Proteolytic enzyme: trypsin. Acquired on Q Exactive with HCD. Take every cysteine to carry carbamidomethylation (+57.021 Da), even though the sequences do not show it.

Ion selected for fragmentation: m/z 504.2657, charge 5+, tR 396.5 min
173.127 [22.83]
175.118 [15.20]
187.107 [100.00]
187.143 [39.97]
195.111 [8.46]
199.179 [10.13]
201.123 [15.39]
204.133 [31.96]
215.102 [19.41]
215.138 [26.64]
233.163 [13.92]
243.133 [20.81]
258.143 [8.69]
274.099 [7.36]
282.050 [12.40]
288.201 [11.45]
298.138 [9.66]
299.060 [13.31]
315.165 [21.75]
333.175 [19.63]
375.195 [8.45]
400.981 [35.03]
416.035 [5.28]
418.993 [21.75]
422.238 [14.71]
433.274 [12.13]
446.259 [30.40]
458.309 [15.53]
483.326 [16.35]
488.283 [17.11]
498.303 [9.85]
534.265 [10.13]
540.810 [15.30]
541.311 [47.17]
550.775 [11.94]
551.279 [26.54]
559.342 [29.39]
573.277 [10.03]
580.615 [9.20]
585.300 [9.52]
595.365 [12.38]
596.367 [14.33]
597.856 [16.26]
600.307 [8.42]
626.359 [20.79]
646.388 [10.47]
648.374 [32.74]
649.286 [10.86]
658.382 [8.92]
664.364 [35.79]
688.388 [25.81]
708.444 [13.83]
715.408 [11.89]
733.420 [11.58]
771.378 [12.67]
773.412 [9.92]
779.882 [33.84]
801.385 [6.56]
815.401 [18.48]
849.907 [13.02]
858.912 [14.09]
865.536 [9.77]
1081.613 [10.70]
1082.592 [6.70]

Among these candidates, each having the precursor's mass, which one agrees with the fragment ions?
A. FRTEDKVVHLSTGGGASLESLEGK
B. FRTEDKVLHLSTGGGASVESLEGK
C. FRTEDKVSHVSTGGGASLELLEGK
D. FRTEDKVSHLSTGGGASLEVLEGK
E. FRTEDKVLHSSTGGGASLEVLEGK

C = FRTEDKVSHVSTGGGASLELLEGK. In terms of matched b and y ions, the counts are 5 for A, 5 for B, 12 for C, 6 for D and 5 for E.

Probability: 99%
Explained peaks: y2-NH3 at 187.107, y2 at 204.133, y3-H2O at 315.165, y3 at 333.175, y4 at 446.259, b4 at 534.265, b9^2 at 550.775, y5 at 559.342, b10^2 at 600.307, b5 at 649.286, y6 at 688.388, b15-NH3^2 at 771.378, b15^2 at 779.882, b16^2 at 815.401, b17-H2O^2 at 849.907, b17^2 at 858.912